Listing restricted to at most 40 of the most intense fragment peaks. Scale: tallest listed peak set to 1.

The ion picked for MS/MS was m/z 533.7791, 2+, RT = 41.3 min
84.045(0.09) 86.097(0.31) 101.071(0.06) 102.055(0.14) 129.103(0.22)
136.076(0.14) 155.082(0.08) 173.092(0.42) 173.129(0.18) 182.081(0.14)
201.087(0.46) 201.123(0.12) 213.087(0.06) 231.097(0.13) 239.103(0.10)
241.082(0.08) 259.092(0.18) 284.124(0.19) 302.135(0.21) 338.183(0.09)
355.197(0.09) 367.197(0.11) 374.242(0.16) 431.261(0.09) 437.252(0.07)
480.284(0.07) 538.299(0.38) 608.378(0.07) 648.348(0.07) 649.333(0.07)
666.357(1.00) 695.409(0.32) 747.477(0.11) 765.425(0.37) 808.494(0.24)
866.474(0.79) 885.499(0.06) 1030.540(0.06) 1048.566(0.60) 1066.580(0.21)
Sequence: AETVQTVRY
Probability correct: 99%
Modifications: none
Chemical formula: C46H75N13O16
Calculated monoisotopic mass: 1065.5455 Da
Precursor error: -1.7 ppm
Intensity explained: 62%
Source protein: Spartin (SPART, Q8N0X7)
Position in protein: 569-577
Species: Homo sapiens
Precursor neutral mass: 1065.544 Da
Order taken from the database: A1-E2
Identified fragments:
182.081,y1
338.183,y2
437.252,y3
538.299,y4
666.357,y5
765.425,y6
866.474,y7
201.087,b2
302.135,b3
648.348,y5-H2O
649.333,y5-NH3
284.124,b3-H2O
173.092,a2
173.129,internal TV-CO
201.123,internal TV
213.087,internal ET-H2O
231.097,internal ET
84.045,imm(E-H2O)
101.071,imm(Q)
102.055,imm(E)
136.076,imm(Y)
Probably mixed in: EEISKLKGY, 2+, precursor 533.79. Ions: y2 239.103, b2 259.092, y3 367.197, y4 480.284, y5 608.378, y6 695.409, y7 808.494, b8 885.499

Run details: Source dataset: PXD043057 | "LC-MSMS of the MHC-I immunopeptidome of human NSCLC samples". The biological material was derived from Homo sapiens. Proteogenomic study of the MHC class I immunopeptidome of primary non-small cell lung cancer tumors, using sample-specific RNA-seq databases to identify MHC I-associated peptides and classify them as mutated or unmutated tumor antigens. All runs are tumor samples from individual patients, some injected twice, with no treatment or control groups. Sample details: material: lung tumor tissue; clinical group: non-small cell lung carcinoma; extract: MHC class I immunoprecipitation (W6/32), eluted peptides. The experiment did not involve protease digestion of the sample. Instrument | orbitrap.